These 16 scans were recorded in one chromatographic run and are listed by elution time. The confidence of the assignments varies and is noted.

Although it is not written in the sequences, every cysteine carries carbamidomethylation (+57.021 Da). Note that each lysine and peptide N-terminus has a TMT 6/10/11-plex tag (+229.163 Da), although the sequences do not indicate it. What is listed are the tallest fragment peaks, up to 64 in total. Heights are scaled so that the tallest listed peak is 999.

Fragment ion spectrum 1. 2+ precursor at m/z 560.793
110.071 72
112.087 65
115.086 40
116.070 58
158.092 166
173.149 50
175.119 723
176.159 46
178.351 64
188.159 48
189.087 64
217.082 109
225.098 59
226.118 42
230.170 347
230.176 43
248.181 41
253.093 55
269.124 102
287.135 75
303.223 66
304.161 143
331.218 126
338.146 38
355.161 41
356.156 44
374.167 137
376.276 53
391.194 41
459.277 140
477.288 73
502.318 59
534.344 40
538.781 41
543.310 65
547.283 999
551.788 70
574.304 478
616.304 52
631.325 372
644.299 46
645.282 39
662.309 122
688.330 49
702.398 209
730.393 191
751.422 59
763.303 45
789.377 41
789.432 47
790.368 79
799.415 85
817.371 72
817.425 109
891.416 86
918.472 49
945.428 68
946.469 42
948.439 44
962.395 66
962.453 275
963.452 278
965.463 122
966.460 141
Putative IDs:
1. TQN[Deamidated]GVSER (firm)
Elemental formula: C42[13C]4H78N13[15N]O18
Matched intensity: 67%
Peak labels: R-NH3 immonium (112.087); y1-NH3 (158.092); y1 (175.119); int. SE-CO (189.087); int. SE (217.082); tag ion (230.170); y2-NH3 (287.135); a1 (303.223); y2 (304.161); b1 (331.218); y3-NH3 (374.167); y3 (391.194); b2 (459.277); y5 (547.283); precursor-H2O(2+) (551.788); b3 (574.304); b4 (631.325); y6-H2O (644.299); y6-NH3 (645.282); y6 (662.309); a5 (702.398); b5 (730.393); a6 (789.432); y7 (790.368); b6-H2O (799.415); b6 (817.425); a7 (918.472); b7 (946.469)

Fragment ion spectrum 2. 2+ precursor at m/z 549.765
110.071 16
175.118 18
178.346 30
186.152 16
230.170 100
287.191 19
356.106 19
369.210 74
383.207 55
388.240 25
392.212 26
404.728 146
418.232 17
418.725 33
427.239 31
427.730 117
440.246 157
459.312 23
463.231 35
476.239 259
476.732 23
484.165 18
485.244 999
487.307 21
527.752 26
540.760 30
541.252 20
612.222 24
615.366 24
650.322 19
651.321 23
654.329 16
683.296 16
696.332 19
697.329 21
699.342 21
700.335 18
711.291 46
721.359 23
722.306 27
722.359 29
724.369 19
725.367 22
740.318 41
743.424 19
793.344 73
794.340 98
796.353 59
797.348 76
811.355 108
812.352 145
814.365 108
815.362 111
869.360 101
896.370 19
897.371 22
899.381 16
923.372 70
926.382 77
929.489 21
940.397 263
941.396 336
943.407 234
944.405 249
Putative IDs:
1. GTVQQADE with a sodium ion in place of a proton (+21.982 Da); the site is not settled (tentative)
Peak labels: tag ion (230.170); b1 (287.191); y3 (356.106); b2 (388.240); a3 (459.312); y4 (484.165); b3 (487.307); precursor-H2O(2+) (540.760); precursor-NH3(2+) (541.252); y5 (612.222); b4 (615.366); y6 (711.291); b5 (743.424)

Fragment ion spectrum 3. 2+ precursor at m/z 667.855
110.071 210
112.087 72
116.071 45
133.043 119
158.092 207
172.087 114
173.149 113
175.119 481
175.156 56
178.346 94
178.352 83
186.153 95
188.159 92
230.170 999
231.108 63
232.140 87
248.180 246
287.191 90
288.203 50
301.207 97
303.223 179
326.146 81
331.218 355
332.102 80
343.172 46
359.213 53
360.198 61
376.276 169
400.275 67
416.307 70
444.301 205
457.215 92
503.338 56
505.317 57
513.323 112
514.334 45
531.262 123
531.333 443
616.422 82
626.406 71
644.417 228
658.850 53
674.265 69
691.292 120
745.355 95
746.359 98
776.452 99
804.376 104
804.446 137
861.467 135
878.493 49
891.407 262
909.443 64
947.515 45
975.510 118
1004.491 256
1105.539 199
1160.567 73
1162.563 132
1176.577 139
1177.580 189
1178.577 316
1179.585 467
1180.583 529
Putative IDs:
1. TLSLCGNQGR (firm)
Elemental formula: C51[13C]4H96N17[15N]O18S
Matched intensity: 57%
Source protein: Endosome/lysosome-associated apoptosis and autophagy regulator 1 (ELAPOR1, Q6UXG2)
Peak labels: R-NH3 immonium (112.087); C(cam) immonium (133.043); y1-NH3 (158.092); y1 (175.119); tag ion (230.170); y2 (232.140); a1 (303.223); b1 (331.218); int. CGN (332.102); y3-NH3 (343.172); y3 (360.198); a2 (416.307); b2 (444.301); y4-NH3 (457.215); a3 (503.338); b3-H2O (513.323); y5 (531.262); b3 (531.333); a4 (616.422); b4-H2O (626.406); b4 (644.417); precursor-H2O(2+) (658.850); y6-NH3 (674.265); y6 (691.292); a5 (776.452); y7 (804.376); b5 (804.446); b6 (861.467); y8 (891.407); a7 (947.515); b7 (975.510); y9 (1004.491)

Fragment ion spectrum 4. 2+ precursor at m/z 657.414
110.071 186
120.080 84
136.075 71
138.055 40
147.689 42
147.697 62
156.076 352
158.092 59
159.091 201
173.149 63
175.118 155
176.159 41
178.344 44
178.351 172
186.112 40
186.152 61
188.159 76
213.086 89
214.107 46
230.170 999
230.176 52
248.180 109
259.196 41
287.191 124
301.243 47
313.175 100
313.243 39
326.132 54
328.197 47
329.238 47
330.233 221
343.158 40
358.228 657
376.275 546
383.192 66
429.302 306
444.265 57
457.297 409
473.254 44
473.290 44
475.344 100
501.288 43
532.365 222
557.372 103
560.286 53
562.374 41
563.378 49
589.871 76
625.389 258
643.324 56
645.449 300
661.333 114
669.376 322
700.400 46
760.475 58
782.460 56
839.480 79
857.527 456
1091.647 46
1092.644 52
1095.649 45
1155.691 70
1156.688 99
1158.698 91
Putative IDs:
1. GAVPDIGVK (firm)
Elemental formula: C54[13C]8H106N12[15N]2O16
Matched intensity: 58%
Source protein: AHNAK nucleoprotein (Ahnak, E9Q616)
Peak labels: int. PD (213.086); tag ion (230.170); a1 (259.196); b1 (287.191); a2 (330.233); b2 (358.228); y1 (376.275); int. AVPD (383.192); a3 (429.302); b3 (457.297); y2 (475.344); y3 (532.365); y4 (645.449); b5 (669.376); y5 (760.475); b6 (782.460); b7 (839.480); y6 (857.527)

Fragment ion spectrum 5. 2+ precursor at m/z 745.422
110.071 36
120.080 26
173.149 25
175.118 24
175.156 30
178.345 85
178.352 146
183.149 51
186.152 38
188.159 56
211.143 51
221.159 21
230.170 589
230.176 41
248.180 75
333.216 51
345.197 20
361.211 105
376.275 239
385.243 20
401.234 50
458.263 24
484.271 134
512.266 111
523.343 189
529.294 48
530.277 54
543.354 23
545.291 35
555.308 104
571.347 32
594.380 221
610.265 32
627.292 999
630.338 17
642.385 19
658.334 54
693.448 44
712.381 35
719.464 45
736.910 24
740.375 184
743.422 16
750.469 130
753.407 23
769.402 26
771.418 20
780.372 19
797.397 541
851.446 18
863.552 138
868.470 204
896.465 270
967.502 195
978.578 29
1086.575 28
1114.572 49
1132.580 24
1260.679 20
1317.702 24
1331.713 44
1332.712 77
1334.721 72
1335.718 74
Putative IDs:
1. NGQ[Ammonia-loss]DLGVAFK (fair)
Peak labels: F immonium (120.080); tag ion (230.170); y1 (376.275); b2 (401.234); a3 (484.271); b3 (512.266); y2 (523.343); y3 (594.380); b4-NH3 (610.265); b4 (627.292); y4 (693.448); a5 (712.381); precursor-NH3(2+) (736.910); b5 (740.375); y5 (750.469); a6 (769.402); b6-NH3 (780.372); b6 (797.397); y6 (863.552); a7 (868.470); b7 (896.465); b8 (967.502); y7 (978.578); a9 (1086.575); b9 (1114.572)

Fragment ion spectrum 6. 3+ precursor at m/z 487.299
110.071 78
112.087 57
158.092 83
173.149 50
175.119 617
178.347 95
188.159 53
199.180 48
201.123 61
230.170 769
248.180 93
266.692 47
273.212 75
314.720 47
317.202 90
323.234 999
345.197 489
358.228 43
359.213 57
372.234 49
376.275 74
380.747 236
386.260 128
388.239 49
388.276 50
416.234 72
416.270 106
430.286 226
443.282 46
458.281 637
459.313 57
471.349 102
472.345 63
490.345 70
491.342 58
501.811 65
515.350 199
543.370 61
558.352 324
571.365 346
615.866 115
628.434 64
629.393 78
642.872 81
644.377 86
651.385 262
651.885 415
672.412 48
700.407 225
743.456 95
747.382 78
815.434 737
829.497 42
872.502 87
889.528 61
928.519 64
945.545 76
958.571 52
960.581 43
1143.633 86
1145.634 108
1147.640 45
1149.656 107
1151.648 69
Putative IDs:
1. VELEDLKR (fair)
2. DLIEEVRK (speculative)
Peak labels (best match): R-NH3 immonium (112.087); y1-NH3 (158.092); y1 (175.119); tag ion (230.170); y2(2+) (266.692); y3-NH3(2+) (314.720); y3(2+) (323.234); y4-NH3(2+) (372.234); y4(2+) (380.747); a2 (430.286); b2 (458.281); int. LK (471.349); y6(2+) (501.811); y2-NH3 (515.350); a3 (543.370); b3 (571.365); y3-NH3 (628.434); a4 (672.412); b4 (700.407); y4-NH3 (743.456); b5 (815.434); y5-NH3 (872.502); y5 (889.528); b6 (928.519)

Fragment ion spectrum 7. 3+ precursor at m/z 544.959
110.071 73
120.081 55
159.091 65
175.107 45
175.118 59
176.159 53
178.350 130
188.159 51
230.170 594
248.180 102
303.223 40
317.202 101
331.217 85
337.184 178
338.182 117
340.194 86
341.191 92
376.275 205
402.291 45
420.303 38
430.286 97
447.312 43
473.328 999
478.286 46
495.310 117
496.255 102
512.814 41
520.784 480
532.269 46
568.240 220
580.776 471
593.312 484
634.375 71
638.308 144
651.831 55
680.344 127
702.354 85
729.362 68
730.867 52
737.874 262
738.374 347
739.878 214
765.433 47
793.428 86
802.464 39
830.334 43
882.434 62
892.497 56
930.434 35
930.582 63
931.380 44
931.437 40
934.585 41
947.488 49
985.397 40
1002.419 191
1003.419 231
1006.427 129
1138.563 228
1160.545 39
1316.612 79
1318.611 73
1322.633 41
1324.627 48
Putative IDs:
1. TFDSIVMDPK with a sodium ion in place of a proton (+21.982 Da); the site is not settled (good)
Source protein: Protein disulfide-isomerase A4 (PDIA4, P13667)
Peak labels: F immonium (120.081); tag ion (230.170); a1 (303.223); b1 (331.217); y1 (376.275); y2 (473.328); b2 (478.286); y7(2+) (520.784); b3 (593.312); y9(2+) (651.831); b4 (680.344); a5 (765.433); b5 (793.428); b6 (892.497); y8-NH3 (1138.563); b8 (1160.545)

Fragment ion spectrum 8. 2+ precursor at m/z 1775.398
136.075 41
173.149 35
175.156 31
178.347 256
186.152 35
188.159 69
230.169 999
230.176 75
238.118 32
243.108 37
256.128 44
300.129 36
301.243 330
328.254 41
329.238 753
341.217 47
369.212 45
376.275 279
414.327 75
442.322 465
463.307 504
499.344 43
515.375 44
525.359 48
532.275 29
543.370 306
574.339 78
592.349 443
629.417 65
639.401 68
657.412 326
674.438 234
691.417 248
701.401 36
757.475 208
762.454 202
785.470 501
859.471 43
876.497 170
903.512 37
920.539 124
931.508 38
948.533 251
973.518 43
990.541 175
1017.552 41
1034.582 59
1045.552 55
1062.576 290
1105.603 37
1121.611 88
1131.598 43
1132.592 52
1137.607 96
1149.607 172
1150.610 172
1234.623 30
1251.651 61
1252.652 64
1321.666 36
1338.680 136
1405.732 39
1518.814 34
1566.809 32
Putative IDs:
1. VITNQYNSPTGLYSSENISNFNNAVESK as its M+1 isotope (good)
Elemental formula: C149[13C]8H244N38[15N]2O53
Matched intensity: 88%
Source protein: PDZ and LIM domain protein 1 (Pdlim1, O70400)
Peak labels: Y immonium (136.075); tag ion (230.169); int. PTG-H2O (238.118); int. NQ (243.108); int. PTG (256.128); int. NNA (300.129); a1 (301.243); b1 (329.238); int. PTGL (369.212); y1 (376.275); a2 (414.327); b2 (442.322); y2 (463.307); a3 (515.375); b3-H2O (525.359); int. PTGLY (532.275); b3 (543.370); y3-H2O (574.339); y3 (592.349); a4 (629.417); b4-H2O (639.401); b4 (657.412); y4 (691.417); a5 (757.475); y5 (762.454); b5 (785.470); y6-NH3 (859.471); y6 (876.497); a6 (920.539); b6-NH3 (931.508); b6 (948.533); y7-NH3 (973.518); y7 (990.541); a7 (1034.582); b7-NH3 (1045.552); b7 (1062.576); a8 (1121.611); b8-H2O (1131.598); b8-NH3 (1132.592); y8 (1137.607); b8 (1149.607); b8 iso1 (1150.610); y9-NH3 (1234.623); y9 (1251.651); y9 iso1 (1252.652); y10-NH3 (1321.666); y10 (1338.680)

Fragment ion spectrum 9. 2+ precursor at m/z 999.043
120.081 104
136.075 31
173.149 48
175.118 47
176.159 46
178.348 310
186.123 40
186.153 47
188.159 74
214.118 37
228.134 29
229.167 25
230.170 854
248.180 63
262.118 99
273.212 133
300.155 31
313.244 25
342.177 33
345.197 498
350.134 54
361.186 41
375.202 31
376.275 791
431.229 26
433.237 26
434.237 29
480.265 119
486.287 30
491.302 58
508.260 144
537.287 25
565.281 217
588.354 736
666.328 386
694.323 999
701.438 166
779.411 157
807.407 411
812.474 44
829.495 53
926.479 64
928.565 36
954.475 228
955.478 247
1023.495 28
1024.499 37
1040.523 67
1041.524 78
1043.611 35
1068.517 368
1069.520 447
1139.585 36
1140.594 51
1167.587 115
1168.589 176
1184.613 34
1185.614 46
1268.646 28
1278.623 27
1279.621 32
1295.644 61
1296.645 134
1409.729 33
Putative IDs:
1. DYGEIFNVQLPDK as its M+1 isotope (firm)
Elemental formula: C86[13C]8H144N18[15N]2O27
Matched intensity: 88%
Peak labels: F immonium (120.081); Y immonium (136.075); int. NV-CO (186.123); int. NV (214.118); int. VQ (228.134); tag ion (230.170); int. FN (262.118); int. GEI (300.155); int. NVQ (342.177); b1 (345.197); int. YGE (350.134); int. FNV (361.186); int. IFN (375.202); y1 (376.275); a2 (480.265); y2 (491.302); b2 (508.260); a3 (537.287); b3 (565.281); y3 (588.354); a4 (666.328); b4 (694.323); y4 (701.438); a5 (779.411); b5 (807.407); y5-NH3 (812.474); y5 (829.495); a6 (926.479); y6 (928.565); b6 (954.475); b6 iso1 (955.478); a7 (1040.523); a7 iso1 (1041.524); b7 (1068.517); b7 iso1 (1069.520); a8 (1139.585); a8 iso1 (1140.594); b8 (1167.587); b8 iso1 (1168.589); b9-NH3 (1278.623); b9-NH3 iso1 (1279.621); b9 (1295.644); b9 iso1 (1296.645)

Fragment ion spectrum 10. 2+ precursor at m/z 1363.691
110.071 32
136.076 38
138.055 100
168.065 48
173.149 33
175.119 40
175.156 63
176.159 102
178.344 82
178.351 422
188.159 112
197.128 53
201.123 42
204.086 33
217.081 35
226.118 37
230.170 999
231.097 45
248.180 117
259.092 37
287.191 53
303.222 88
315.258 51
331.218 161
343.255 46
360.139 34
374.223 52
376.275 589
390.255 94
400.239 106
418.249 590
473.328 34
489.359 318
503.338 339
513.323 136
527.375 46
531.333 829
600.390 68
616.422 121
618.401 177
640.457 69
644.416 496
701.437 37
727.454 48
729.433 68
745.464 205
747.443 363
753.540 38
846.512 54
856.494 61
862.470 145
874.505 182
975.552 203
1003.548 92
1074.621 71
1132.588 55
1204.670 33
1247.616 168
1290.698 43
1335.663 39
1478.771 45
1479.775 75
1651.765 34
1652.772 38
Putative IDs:
1. TSLITEEEDSTSEVLDEELK as its M+1 isotope (firm)
Elemental formula: C110[13C]8H195N23[15N]2O47
Matched intensity: 80%
Source protein: Soluble lamin-associated protein of 75 kDa (FAM169A, Q9Y6X4)
Peak labels: int. SL (201.123); int. SE (217.081); tag ion (230.170); int. TE (231.097); int. EE (259.092); a1 (303.222); b1 (331.218); int. TEE (360.139); y1 (376.275); a2 (390.255); b2-H2O (400.239); b2 (418.249); y2 (489.359); a3 (503.338); b3-H2O (513.323); b3 (531.333); y3-H2O (600.390); a4 (616.422); y3 (618.401); b4 (644.416); b5-H2O (727.454); y4-H2O (729.433); b5 (745.464); y4 (747.443); a6 (846.512); b6-H2O (856.494); y5 (862.470); b6 (874.505); y6 (975.552); b7 (1003.548); y7 (1074.621); b8 (1132.588); b9 (1247.616); y9 (1290.698); y11 (1478.771); y11 iso1 (1479.775); b13 (1651.765); b13 iso1 (1652.772)

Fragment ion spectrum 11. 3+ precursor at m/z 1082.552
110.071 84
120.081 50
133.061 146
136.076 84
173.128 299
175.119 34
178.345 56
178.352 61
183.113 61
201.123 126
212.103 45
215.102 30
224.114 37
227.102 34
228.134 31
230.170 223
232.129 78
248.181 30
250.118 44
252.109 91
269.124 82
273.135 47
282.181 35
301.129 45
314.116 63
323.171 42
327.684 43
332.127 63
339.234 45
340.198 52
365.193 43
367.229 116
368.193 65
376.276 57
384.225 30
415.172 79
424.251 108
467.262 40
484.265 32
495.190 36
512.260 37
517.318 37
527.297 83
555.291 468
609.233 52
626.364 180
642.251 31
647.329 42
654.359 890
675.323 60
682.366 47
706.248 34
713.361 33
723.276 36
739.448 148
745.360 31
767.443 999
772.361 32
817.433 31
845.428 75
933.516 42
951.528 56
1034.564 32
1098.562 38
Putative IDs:
1. HGMVIPSM[Oxidation]YNNLGLFINHYPNGVVTVN (good)
Elemental formula: C144[13C]4H226N37[15N]O40S2
Matched intensity: 86%
Source protein: Periostin (Postn, Q62009)
Peak labels: H immonium (110.071); F immonium (120.081); y1 (133.061); Y immonium (136.076); int. VT-CO (173.128); int. VT-H2O (183.113); int. VT (201.123); int. PN (212.103); y2-NH3 (215.102); int. NH-CO (224.114); int. NL (228.134); tag ion (230.170); y2 (232.129); int. NH (252.109); int. PNG (269.124); int. HY-CO (273.135); int. HY (301.129); int. PSM[Oxidation]-H2O (314.116); b4(2+) (327.684); int. PSM[Oxidation] (332.127); a1 (339.234); int. INH (365.193); b1 (367.229); int. PNGV (368.193); b5(2+) (384.225); int. NHY (415.172); b2 (424.251); b7-H2O(2+) (467.262); int. PSM[Oxidation]Y (495.190); int. FINH (512.260); a3 (527.297); b3 (555.291); int. PSM[Oxidation]YN (609.233); a4 (626.364); b4 (654.359); int. PSM[Oxidation]YNN (723.276); a5 (739.448); b11(2+) (745.360); b5 (767.443); b7-H2O (933.516); b7 (951.528); b8-CH4SO (1034.564); b8 (1098.562)

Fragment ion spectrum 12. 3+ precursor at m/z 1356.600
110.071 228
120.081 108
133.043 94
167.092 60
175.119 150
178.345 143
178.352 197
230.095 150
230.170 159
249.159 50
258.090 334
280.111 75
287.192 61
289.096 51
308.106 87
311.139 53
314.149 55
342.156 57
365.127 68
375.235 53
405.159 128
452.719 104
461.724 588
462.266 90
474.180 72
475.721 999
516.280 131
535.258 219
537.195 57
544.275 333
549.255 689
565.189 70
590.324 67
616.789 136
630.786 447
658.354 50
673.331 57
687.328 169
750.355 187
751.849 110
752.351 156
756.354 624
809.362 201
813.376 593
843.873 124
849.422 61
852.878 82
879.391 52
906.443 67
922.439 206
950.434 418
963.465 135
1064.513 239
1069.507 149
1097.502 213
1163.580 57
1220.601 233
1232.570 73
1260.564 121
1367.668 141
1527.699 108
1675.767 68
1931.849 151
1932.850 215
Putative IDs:
1. GPCPDGHFYLEDSASCLPCFCFGVTNVCQSSLR as its M+1 isotope (firm)
Elemental formula: C171[13C]4H261N46[15N]O55S5
Matched intensity: 83%
Source protein: Basement membrane-specific heparan sulfate proteoglycan core protein (Hspg2, Q05793)
Peak labels: H immonium (110.071); F immonium (120.081); C(cam) immonium (133.043); y1 (175.119); int. PC-CO (230.095); tag ion (230.170); int. PC (258.090); int. CF-CO (280.111); b1 (287.192); int. CQ (289.096); int. CF (308.106); int. FY (311.139); int. GHF (342.156); int. CFG (365.127); y3 (375.235); int. PCF (405.159); y4 (462.266); b7(2+) (475.721); a3 (516.280); b3 (544.275); b8(2+) (549.255); int. PCFC (565.189); y5 (590.324); b9(2+) (630.786); b10(2+) (687.328); y6 (750.355); b11(2+) (751.849); b11(2+) iso1 (752.351); b5 (756.354); b12(2+) (809.362); b6 (813.376); b13-H2O(2+) (843.873); y7 (849.422); b13(2+) (852.878); b14-H2O(2+) (879.391); a7 (922.439); b7 (950.434); y8 (963.465); y9 (1064.513); a8 (1069.507); b8 (1097.502); y10 (1163.580); y11 (1220.601); a9 (1232.570); b9 (1260.564); y12 (1367.668); y13 (1527.699); y16 (1931.849); y16 iso1 (1932.850)

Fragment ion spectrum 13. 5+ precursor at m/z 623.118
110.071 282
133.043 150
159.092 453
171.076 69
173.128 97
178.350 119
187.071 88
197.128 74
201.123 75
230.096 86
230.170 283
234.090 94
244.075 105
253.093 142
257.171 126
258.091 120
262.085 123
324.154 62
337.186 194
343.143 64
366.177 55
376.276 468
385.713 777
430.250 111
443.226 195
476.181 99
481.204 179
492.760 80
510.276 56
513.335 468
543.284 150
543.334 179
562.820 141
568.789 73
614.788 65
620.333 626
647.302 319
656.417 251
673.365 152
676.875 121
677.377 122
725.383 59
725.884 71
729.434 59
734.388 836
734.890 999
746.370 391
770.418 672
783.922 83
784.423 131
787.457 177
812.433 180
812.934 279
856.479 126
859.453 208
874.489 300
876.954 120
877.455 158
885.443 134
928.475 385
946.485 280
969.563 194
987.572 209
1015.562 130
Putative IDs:
1. AELLMSLHDLDVGEICTVDPCHK as its M+1 isotope (firm)
Elemental formula: C128[13C]8H222N32[15N]2O42S3
Matched intensity: 83%
Source protein: Negative elongation factor B (NELFB, Q8WX92)
Peak labels: H immonium (110.071); C(cam) immonium (133.043); int. SL-CO (173.128); int. GE (187.071); int. SL (201.123); int. PC-CO (230.096); tag ion (230.170); int. CT-CO (234.090); int. CT-H2O (244.075); int. HD (253.093); y2(2+) (257.171); int. PC (258.091); int. CT (262.085); y3(2+) (337.186); int. LHD (366.177); y1 (376.276); y4(2+) (385.713); b2 (430.250); y5(2+) (443.226); int. CTVD (476.181); int. HDLD (481.204); y6(2+) (492.760); y2 (513.335); y7(2+) (543.284); b3 (543.334); b8(2+) (562.820); y8-NH3(2+) (614.788); b9(2+) (620.333); b4 (656.417); y3 (673.365); b10(2+) (676.875); b10(2+) iso1 (677.377); b11-H2O(2+) (725.383); b11-H2O(2+) iso1 (725.884); b11(2+) (734.388); b11(2+) iso1 (734.890); y17(3+) (746.370); y4 (770.418); b12(2+) (783.922); b12(2+) iso1 (784.423); b5 (787.457); b13(2+) (812.433); b13(2+) iso1 (812.934); b6-H2O (856.479); b6 (874.489); b14(2+) (876.954); b14(2+) iso1 (877.455); y5 (885.443); b7-H2O (969.563); b7 (987.572)

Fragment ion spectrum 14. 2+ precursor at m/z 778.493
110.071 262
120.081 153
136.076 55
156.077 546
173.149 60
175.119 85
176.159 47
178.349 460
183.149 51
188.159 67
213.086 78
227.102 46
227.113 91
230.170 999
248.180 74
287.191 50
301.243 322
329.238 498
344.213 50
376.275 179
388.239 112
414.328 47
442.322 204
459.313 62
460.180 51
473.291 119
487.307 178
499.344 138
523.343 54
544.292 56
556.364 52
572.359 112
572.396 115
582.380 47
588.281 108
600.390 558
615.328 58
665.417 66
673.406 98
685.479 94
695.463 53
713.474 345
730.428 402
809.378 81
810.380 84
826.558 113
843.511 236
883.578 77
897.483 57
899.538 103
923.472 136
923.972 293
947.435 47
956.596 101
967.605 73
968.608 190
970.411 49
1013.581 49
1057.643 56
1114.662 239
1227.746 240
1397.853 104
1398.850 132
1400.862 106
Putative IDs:
1. VIGTLLGTVD[Dehydrated]K (good)
Elemental formula: C66[13C]8H128N14[15N]2O19
Matched intensity: 55%
Peak labels: tag ion (230.170); a1 (301.243); b1 (329.238); y1 (376.275); a2 (414.328); b2 (442.322); y2 (473.291); b3 (499.344); y3 (572.359); a4 (572.396); b4-H2O (582.380); b4 (600.390); y4 (673.406); a5 (685.479); b5-H2O (695.463); b5 (713.474); y5 (730.428); b6 (826.558); y6 (843.511); b7 (883.578); y7 (956.596); y8 (1057.643); y9 (1114.662); y10 (1227.746)

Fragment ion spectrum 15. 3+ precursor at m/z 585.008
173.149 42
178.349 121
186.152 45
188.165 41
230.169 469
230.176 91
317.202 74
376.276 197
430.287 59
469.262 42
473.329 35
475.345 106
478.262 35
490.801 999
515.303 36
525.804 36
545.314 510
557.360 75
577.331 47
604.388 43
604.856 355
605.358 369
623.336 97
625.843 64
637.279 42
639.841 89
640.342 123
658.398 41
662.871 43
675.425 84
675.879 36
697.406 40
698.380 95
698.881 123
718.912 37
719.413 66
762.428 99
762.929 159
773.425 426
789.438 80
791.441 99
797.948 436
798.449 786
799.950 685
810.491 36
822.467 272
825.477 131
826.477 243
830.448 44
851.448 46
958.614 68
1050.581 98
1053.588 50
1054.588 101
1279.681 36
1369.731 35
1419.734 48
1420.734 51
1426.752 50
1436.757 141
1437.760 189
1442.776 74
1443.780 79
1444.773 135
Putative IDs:
1. SLDLDGIIAEVK with a sodium ion in place of a proton (+21.982 Da) (unlocalised) (good)
Source protein: Keratin, type II cytoskeletal 7 (KRT7, P08729)
Peak labels: tag ion (230.169); b1 (317.202); y1 (376.276); b2 (430.287); y2 (475.345); y7(2+) (490.801); b3 (545.314); y9(2+) (604.856); y9(2+) iso1 (605.358); b4 (658.398); y4 (697.406); y11(2+) (718.912); b5 (773.425); y5 (810.491); b6 (830.448)

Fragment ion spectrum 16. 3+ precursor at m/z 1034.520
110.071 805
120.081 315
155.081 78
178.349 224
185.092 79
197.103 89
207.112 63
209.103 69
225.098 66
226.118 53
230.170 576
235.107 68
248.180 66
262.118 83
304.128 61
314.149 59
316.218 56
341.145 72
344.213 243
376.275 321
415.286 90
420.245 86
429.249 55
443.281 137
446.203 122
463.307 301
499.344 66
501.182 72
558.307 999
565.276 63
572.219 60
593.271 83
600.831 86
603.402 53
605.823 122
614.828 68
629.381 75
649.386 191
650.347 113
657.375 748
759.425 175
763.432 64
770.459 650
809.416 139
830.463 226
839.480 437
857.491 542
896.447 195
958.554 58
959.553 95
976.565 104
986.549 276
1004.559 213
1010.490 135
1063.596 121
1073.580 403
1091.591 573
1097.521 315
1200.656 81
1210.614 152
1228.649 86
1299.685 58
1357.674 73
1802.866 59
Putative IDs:
1. NVDVLSFSHAPSFNFLSNSCWSK (firm)
Elemental formula: C135[13C]8H211N33[15N]2O40S
Matched intensity: 86%
Source protein: F-box only protein 30 (FBXO30, Q8TB52)
Peak labels: H immonium (110.071); F immonium (120.081); int. PS (185.092); int. SH-CO (197.103); int. SF-CO (207.112); int. HA (209.103); int. SH (225.098); tag ion (230.170); int. SF (235.107); int. FN (262.118); a1 (316.218); b1 (344.213); y1 (376.275); a2 (415.286); b2 (443.281); int. PSFN (446.203); y2 (463.307); b3 (558.307); int. PSFNF (593.271); b9-H2O(2+) (605.823); b9(2+) (614.828); a4 (629.381); y3 (649.386); b10(2+) (650.347); b4 (657.375); b5 (770.459); y4 (809.416); b6-H2O (839.480); b6 (857.491); y5 (896.447); a7 (976.565); b7-H2O (986.549); b7 (1004.559); y6 (1010.490); a8 (1063.596); b8-H2O (1073.580); b8 (1091.591); y7 (1097.521); a9 (1200.656); y8 (1210.614); b9 (1228.649); b10 (1299.685); y9 (1357.674); y13 (1802.866)

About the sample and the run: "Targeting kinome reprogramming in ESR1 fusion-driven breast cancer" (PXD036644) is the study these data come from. Organisms in this study: Homo sapiens and Mus musculus. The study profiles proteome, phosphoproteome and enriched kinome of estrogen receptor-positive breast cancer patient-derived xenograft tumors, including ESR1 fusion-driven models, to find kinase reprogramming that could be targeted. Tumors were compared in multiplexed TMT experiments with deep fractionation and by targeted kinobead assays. Experimental condition: material: patient-derived xenograft tumor; clinical group: ER-positive breast cancer; fraction: 05. The sample was digested using trypsin. The instrument was LTQ Orbitrap, and the fragmentation method was HCD.